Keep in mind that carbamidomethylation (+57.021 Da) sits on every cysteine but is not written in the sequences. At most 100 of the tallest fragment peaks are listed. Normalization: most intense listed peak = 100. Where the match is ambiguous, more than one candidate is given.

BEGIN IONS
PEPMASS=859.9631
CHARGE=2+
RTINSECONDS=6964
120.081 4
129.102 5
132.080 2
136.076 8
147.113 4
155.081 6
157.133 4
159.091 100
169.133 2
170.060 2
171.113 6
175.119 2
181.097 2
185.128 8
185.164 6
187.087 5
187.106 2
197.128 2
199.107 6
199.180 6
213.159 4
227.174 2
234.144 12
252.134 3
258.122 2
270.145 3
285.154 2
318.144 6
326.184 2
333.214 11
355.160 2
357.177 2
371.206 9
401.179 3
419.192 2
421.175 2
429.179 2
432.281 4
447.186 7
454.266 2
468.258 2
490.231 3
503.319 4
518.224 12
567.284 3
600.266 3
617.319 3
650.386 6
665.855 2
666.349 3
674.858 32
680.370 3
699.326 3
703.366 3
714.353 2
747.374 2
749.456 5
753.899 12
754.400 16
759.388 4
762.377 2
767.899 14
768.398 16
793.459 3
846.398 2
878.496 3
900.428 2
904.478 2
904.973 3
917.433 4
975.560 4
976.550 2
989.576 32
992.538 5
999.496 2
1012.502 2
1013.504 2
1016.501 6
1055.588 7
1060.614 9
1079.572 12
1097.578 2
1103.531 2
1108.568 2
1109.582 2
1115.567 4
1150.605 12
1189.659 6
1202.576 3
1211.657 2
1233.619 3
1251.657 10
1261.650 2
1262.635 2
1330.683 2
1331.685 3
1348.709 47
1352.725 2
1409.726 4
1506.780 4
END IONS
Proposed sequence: LAWPTASNEVFAVVSK
Confidence in the match: very strong
Other candidates: none in contention
Modified residues: none
Chemical formula: C80H123N19O23
Bonds covered: 14 of 15
Measured neutral mass: 1717.912 Da
Order not fixed by the main ion series: L1-A2
Fragment ions: y1 147.113; y2 234.144; y3 333.214; y4 432.281; y5 503.319; y6 650.386; y7 749.456; y8 878.496; y9 992.538; y10 1079.572; y11 1150.605; y12 1251.657; y13 1348.709; y13 2+ 674.858; y14 2+ 767.899; b2 185.128; b3 371.206; b4 468.258; y1-H2O 129.102; y13-NH3 1331.685; y13-H2O 2+ 665.855; y13-NH3 2+ 666.349; y14-NH3 2+ 759.388; a2 157.133; int. AV 171.113; int. PT-H2O 181.097; int. VS 187.106; int. PT 199.107; int. PTA-H2O 252.134; int. AW 258.122; int. PTA 270.145; int. PTAS 357.177; int. NEVF 490.231; immonium F 120.081; immonium W 159.091; y14 2+ M+1 768.398

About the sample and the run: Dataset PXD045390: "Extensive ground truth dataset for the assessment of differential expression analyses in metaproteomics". Peptides were generated by digestion with trypsin. Acquired on Orbitrap Exploris 480 with HCD.